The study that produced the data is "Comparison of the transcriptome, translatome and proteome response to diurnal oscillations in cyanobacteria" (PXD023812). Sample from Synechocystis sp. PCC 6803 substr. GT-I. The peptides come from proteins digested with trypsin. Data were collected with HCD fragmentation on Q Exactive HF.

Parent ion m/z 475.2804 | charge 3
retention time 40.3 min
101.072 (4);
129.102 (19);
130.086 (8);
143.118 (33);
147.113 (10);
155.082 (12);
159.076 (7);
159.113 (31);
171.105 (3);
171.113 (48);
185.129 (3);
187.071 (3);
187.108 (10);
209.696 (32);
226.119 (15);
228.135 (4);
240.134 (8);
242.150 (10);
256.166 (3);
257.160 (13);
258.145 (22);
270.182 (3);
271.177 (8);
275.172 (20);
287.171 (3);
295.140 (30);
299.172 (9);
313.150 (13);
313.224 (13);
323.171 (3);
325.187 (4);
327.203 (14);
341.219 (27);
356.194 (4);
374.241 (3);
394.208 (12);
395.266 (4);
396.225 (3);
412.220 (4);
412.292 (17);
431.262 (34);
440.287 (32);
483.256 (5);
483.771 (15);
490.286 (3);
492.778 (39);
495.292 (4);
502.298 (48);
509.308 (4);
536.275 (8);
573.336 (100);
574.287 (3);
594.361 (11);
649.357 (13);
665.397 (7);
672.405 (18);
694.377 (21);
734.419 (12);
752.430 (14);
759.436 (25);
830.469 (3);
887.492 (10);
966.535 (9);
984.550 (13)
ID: VALGVPGASVAAGVQK
Probability: 0.99
Modifications: none | Molecular formula: C63H110N18O19 | Error: -0.1 ppm | Cleavages seen: 13 of 15 | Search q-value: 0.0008 | Species: Synechocystis sp. | Observed mass: 1422.819 Da | Peptide ends: one end was not made by the enzyme
Fragment matches: 573.336 [y6], 502.298 [y5], 171.113 [b2], 492.778 [y11(2+)], 431.262 [y4], 143.118 [a2], 440.287 [b5], 159.113 [int SV-CO], 341.219 [b4], 759.436 [y8], 258.145 [y2-NH3], 275.172 [y2], 129.102 [y1-H2O], 672.405 [y7], 412.292 [a5], 483.771 [y11-H2O(2+)], 226.119 [int PGA], 752.430 [b9], 984.550 [y11], 313.224 [a4], 257.160 [y2-H2O], 313.150 [int PGAS], 734.419 [b9-H2O], 155.082 [int PG], 594.361 [b7], 147.113 [y1], 187.108 [int SV], 887.492 [y10], 242.150 [int ALG], 966.535 [y11-H2O], 299.172 [int VAAG], 130.086 [y1-NH3], 159.076 [int AS], 665.397 [b8], 483.256 [int PGASVA], 101.072 [immonium Q], 325.187 [int VPGA], 412.220 [int PGASV], 356.194 [int AGVQ], 228.135 [int VQ], 270.182 [int LGV], 185.129 [int AL], 287.171 [y6(2+)], 830.469 [y9], 374.241 [y3]